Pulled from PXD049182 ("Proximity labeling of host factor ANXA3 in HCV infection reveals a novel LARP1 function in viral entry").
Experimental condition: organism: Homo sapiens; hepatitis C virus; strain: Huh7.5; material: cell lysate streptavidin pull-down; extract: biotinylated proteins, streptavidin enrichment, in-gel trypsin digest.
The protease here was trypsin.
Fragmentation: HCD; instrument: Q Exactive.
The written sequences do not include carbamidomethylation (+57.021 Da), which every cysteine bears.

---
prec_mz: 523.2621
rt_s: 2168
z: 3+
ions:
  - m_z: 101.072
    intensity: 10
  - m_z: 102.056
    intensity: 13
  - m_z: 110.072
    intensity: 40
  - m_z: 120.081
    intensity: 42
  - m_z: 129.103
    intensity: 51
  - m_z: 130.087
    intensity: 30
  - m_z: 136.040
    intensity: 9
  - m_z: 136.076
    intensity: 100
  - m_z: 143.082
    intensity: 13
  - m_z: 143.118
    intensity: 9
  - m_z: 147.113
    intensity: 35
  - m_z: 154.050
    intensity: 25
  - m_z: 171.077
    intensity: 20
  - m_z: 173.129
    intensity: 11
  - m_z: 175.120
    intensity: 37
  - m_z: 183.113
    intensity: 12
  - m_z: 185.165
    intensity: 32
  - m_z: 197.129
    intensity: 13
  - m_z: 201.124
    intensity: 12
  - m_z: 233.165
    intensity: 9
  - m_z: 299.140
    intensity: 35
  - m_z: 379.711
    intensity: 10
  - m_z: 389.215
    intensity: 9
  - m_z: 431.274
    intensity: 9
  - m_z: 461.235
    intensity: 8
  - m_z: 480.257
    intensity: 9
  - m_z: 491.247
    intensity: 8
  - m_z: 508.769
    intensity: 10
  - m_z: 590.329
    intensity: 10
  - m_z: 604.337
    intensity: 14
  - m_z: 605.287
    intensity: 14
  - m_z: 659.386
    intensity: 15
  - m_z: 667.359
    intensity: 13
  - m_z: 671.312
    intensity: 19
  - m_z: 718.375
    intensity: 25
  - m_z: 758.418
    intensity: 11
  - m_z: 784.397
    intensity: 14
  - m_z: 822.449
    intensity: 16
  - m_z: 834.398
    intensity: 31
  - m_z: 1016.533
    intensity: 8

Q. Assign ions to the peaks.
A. 136.076 [immonium Y] | 120.081 [immonium F] | 110.072 [immonium H] | 175.120 [y_1] | 171.077 [b_2-64] | 822.449 [y_6] | 659.386 [y_5] | 667.359 [y_11(2+)] | 101.072 [immonium Q] | 508.769 [y_8(2+)] | 431.274 [y_3] | 480.257 [y_7(2+)] | 1016.533 [y_8]

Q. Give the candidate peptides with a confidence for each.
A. SM(ox)GFIGHYLDQKR
Est. probability: 0.99

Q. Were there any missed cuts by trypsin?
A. 1 left uncut: after K12.

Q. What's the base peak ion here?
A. Peak m/z 136.076 -> immonium Y: the immonium ion of tyrosine.